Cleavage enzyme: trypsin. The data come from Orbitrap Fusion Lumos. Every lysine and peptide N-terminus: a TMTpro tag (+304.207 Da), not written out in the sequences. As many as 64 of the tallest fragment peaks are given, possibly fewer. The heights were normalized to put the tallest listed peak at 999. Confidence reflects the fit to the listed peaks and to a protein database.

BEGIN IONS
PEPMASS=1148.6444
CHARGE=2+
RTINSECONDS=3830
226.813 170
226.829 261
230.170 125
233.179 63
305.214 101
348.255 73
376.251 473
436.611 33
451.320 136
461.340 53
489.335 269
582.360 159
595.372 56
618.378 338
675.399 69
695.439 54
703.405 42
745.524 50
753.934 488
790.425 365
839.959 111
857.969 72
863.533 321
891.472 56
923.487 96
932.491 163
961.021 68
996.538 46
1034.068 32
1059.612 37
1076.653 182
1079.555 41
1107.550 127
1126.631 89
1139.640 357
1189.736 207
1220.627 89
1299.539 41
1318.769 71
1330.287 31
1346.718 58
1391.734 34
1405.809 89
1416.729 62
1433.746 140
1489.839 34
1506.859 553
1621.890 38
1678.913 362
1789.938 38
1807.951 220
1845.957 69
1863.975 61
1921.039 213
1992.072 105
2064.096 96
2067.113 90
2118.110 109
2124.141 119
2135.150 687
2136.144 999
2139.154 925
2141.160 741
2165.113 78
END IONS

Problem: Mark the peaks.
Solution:
451.320 → y1
582.360 → y2
695.439 → y3
863.533 → y5
1076.653 → y7
1189.736 → y8
595.372 → y8++
1318.769 → y9
1405.809 → y10
703.405 → y10++
1506.859 → y11
753.934 → y11++
1621.890 → y12
1678.913 → y13
839.959 → y13++
1807.951 → y14
1921.039 → y15
961.021 → y15++
376.251 → b1
489.335 → b2
618.378 → b3
675.399 → b4
790.425 → b5
891.472 → b6
1107.550 → b8
1220.627 → b9
1433.746 → b11
857.969 → b14++
1845.957 → b15
923.487 → b15++
1489.839 → y11-NH3
1789.938 → y14-H2O
1416.729 → b11-NH3
348.255 → a1
461.340 → a2
1079.555 → a8
1139.640 → precursor-H2O++
305.214 → intact tag

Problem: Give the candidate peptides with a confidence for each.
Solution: ALEGDTSEIGRPAIMK
Assignment confidence: 99%

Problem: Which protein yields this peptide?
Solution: Elongation factor Tu (tuf, Q6MJ00), residues 178 to 193.

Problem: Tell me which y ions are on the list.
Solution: y1, y2, y3, y5, y7, y8, y9, y10, y11, y12, y13, y14 and y15.